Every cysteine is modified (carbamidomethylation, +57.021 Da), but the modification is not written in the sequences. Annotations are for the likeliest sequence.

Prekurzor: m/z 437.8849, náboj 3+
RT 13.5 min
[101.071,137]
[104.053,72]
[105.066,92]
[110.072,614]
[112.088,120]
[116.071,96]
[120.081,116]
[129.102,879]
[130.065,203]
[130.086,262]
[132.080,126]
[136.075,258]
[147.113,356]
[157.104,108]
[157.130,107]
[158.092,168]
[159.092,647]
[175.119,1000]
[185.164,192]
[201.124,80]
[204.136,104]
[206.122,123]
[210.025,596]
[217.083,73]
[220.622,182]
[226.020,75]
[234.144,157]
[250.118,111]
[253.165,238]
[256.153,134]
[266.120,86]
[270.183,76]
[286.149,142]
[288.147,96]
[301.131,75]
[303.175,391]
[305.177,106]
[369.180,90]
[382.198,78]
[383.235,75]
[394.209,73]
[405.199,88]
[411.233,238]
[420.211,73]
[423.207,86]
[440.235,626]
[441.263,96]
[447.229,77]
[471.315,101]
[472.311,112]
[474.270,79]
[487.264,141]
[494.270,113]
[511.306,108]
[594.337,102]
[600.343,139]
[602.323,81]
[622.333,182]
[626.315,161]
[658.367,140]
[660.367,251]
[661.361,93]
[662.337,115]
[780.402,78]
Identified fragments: 101.071 immonium Q, 104.053 immonium M, 110.072 immonium H, 112.088 immonium R-NH3, 158.092 y1-NH3, 159.092 immonium W, 175.119 y1, 206.122 b3 2+, 220.622 y3 2+, 286.149 y2-NH3, 303.175 y2, 369.180 y5-NH3 2+, 383.235 a3, 394.209 b3-NH3, 411.233 b3, 423.207 y3-NH3, 440.235 y3, 494.270 b4-CH4SO, 622.333 b5-CH4SO, 626.315 y4
Call: [+26.0157]-IRDM[+15.9949]QWHQR (0.80); else none of these (0.20)

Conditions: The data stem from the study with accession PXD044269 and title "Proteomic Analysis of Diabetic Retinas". In terms of species, the sample is from Mus musculus. Sample conditions: strain: C57BL/6J; material: retina; extract: global proteome (no glycan enrichment). Enzyme: trypsin. MS/MS on LTQ Orbitrap Velos, fragmentation by HCD.